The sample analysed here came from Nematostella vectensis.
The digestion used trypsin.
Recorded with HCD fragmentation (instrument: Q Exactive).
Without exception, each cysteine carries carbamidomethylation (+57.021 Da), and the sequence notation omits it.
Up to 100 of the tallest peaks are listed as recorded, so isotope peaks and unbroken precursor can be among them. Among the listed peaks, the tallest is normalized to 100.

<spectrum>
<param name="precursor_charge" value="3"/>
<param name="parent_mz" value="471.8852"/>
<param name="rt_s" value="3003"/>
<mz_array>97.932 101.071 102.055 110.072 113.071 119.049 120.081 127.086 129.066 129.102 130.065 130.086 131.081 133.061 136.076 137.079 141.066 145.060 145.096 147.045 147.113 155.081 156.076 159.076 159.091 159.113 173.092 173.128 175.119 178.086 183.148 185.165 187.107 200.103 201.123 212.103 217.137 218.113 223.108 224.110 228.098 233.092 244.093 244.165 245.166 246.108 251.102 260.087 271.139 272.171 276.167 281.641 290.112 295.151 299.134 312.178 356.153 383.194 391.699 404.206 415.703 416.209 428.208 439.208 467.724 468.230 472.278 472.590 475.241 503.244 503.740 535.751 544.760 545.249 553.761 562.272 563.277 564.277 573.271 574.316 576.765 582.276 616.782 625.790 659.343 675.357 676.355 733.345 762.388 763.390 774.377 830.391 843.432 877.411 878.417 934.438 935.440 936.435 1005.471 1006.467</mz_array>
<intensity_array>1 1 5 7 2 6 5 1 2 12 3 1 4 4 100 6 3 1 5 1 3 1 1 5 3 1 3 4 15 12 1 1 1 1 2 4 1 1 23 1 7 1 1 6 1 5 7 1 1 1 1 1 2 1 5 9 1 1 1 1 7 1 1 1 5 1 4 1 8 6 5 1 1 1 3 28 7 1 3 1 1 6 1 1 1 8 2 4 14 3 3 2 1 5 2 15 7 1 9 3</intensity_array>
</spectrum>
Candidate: YSGTAGDSLSYHR [secure]
Formula: C60H88N18O22 | Calculated mass: 1412.6321 Da | Error: +1.2 ppm | Explained intensity: 74% | Bond coverage: 12 of 12 | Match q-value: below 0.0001 | Protein match: Fibrinogen C-terminal domain-containing protein (NEMVEDRAFT_v1g214077, A7SLD8) | Protein positions: 98-110
Annotated peaks: 101.071 int. AG-28, 110.072 Imm-H, 129.066 int. AG, 131.081 int. GT-28, 136.076 Imm-Y, 137.079 Imm-Y isotope, 141.066 int. GT-18, 145.060 int. SG, 145.096 int. TA-28, 155.081 int. TA-18, 159.076 int. GT, 173.092 int. TA, 173.128 int. SL-28, 175.119 y1, 201.123 int. SL, 223.108 a2, 224.110 a2 isotope, 228.098 int. SGT-18, 233.092 b2-18, 244.093 int. AGD, 246.108 int. SGT, 251.102 b2, 260.087 int. GDS, 281.641 y4^2+, 290.112 b3-18, 295.151 y2-17, 312.178 y2, 439.208 y7^2+, 467.724 y8^2+, 468.230 y8^2+ isotope, 475.241 y3, 503.244 y9^2+, 544.760 y10-18^2+, 545.249 y4-17, 553.761 y10^2+, 562.272 y4, 563.277 y4 isotope, 564.277 y4 2nd isotope, 573.271 y11-18^2+, 582.276 y11^2+, 616.782 y12-18^2+, 625.790 y12^2+, 675.357 y5, 676.355 y5 isotope, 762.388 y6, 763.390 y6 isotope, 877.411 y7, 878.417 y7 isotope, 934.438 y8, 935.440 y8 isotope, 936.435 y8 2nd isotope, 1005.471 y9, 1006.467 y9 isotope